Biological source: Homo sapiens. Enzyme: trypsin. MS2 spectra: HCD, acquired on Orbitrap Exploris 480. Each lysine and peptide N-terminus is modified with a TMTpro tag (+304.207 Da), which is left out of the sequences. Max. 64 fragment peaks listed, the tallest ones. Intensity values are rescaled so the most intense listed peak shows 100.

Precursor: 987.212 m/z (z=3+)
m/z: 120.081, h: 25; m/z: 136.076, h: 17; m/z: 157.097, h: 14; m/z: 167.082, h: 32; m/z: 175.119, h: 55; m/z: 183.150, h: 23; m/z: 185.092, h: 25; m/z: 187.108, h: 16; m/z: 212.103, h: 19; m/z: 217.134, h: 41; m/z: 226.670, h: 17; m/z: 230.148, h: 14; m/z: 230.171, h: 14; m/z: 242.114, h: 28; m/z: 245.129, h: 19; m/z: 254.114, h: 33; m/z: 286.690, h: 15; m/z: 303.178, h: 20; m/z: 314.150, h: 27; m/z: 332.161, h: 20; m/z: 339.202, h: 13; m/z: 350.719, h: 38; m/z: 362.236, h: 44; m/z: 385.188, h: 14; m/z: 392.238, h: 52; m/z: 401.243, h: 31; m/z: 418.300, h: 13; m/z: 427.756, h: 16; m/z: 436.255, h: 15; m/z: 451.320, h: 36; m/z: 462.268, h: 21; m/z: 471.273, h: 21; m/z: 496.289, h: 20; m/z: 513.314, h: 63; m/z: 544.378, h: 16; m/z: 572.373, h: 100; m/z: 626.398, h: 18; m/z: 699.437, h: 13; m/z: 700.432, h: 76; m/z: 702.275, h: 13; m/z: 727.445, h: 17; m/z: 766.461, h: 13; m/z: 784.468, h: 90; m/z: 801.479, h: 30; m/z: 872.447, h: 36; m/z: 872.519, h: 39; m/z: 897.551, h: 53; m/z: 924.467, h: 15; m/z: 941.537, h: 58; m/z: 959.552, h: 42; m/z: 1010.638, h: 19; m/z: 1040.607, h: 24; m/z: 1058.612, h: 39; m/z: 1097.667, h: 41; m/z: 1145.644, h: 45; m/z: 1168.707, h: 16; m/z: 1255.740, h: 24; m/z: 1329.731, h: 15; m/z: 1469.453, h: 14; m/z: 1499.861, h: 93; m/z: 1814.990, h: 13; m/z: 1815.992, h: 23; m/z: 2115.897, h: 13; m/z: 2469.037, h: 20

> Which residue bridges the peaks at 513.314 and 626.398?
For a gap of 113.084, the match is leucine or isoleucine (L/I), with residue mass 113.084.

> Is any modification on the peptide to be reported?
Nope.

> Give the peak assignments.
y1 +R: 175.119
y3 +GA: 303.178
y5 +PI: 513.314
y6 +L: 626.398
y7 +T: 727.445
y8 +G: 784.468
y9 +L: 897.551
y10 +L: 1010.638
y11 +S: 1097.667
y12 +A: 1168.707
y13 +S: 1255.740
y15 +PF: 1499.861
y18 +PSM: 1814.990
b1 +G: 362.236
b3 +PL: 572.373
b4 +Q: 700.432
b5 +T: 801.479
b6 +A: 872.519
b7 +S: 959.552
b8 +V: 1058.612
b9 +S: 1145.644
b11 +PS: 1329.731
y5-NH3: 496.289
y8-H2O: 766.461
b7-H2O: 941.537
b8-H2O: 1040.607
a3: 544.378
internal SP-CO: 157.097
internal SP-H2O: 167.082
internal SP: 185.092
internal SV: 187.108
internal PF-CO: 217.134
internal PF: 245.129
internal PFS-H2O: 314.150
internal PFS: 332.161
internal PLQ: 339.202
Imm-F: 120.081
y18 13C: 1815.992

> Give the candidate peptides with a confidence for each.
1. GPLQTASVSPSMPFSASLLGTLPIGAR	very high, 99%